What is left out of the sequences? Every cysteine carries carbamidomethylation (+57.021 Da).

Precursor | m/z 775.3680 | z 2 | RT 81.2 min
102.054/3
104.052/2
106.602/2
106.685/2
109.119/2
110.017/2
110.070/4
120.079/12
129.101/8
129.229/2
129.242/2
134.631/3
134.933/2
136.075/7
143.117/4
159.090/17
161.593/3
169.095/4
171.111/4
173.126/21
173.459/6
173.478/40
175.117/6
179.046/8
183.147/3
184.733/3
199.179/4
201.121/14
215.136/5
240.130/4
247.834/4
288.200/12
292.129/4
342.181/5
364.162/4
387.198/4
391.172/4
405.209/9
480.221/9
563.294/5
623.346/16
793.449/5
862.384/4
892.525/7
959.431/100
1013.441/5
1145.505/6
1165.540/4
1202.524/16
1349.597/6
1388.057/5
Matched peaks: 175.117 = y1+ +R; 288.200 = y2+ +L; 862.384 = y7+; 959.431 = y8+ +P; 480.221 = y8++; 1145.505 = y9+ +W; 1202.524 = y10+ +G; 1349.597 = y11+ +F; 201.121 = b2+ +SI; 405.209 = b4+ +FG; 387.198 = b4-H2O+; 173.126 = a2+; 391.172 = FGW internal; 102.054 = immonium E; 120.079 = immonium F; 159.090 = immonium W
Potential peptides:
1. SIFGWPNESEDLR (confident, 99%)
Elemental formula: C69H100N18O23
Calculated monoisotopic mass: 1548.7209 Da
Error: +0.4 ppm
Precursor neutral mass: 1548.721 Da
Termini: one end was not made by the enzyme

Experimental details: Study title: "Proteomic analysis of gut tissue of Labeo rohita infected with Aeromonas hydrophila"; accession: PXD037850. The specimen is from Labeo rohita. The sample: material: intestine tissue; treatment: vehicle (PBS injection); time: 48 hours post infection. Digestion enzyme: trypsin. Spectra were recorded on Orbitrap Fusion using HCD fragmentation.